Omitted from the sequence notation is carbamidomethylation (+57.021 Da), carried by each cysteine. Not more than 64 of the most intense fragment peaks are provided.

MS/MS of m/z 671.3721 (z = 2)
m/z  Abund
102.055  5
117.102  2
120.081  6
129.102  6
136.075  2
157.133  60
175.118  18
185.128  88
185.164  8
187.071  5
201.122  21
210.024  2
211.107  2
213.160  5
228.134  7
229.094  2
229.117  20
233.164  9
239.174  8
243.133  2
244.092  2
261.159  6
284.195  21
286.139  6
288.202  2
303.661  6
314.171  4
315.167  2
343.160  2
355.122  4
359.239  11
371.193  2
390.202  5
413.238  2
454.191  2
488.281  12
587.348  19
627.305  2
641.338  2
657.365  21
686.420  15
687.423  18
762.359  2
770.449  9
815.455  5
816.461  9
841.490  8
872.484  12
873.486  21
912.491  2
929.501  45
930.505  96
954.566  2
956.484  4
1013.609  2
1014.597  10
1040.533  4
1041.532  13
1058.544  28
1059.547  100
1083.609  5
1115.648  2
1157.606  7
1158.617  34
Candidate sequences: {"ALVEGGEVVEALR": "very strong"}
Elemental formula: C58H100N16O20 | Explained intensity: 50% | Backbone bonds with an ion: 11 of 12 | Measured neutral mass: 1340.730 Da | Order not shown by the fragments: A1-L2
Assignments: 102.055 -> imm. E; 157.133 -> a2; 175.118 -> y1; 185.128 -> b2; 185.164 -> int. LV-CO; 187.071 -> int. EG; 201.122 -> int. VE-CO; 211.107 -> int. VE-H2O; 213.160 -> int. LV; 229.117 -> int. VE; 244.092 -> int. EGG; 284.195 -> b3; 286.139 -> int. VEG; 288.202 -> y2; 314.171 -> int. EAL; 343.160 -> int. VEGG; 359.239 -> y3; 413.238 -> b4; 488.281 -> y4; 587.348 -> y5; 686.420 -> y6; 815.455 -> y7; 872.484 -> y8; 929.501 -> y9; 1040.533 -> y10-H2O; 1058.544 -> y10; 1157.606 -> y11

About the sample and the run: The material is from Burkholderia sp. H5.7(2011). Recorded for this sample: strain: SRS-46; genome: SAMN08567954; material: cells; treatment: untreated (no uranium); dose: 0 µM uranium; time: 1 day; medium: 4 M medium with 0.04% yeast extract. Protease: trypsin. Instrument = Q Exactive.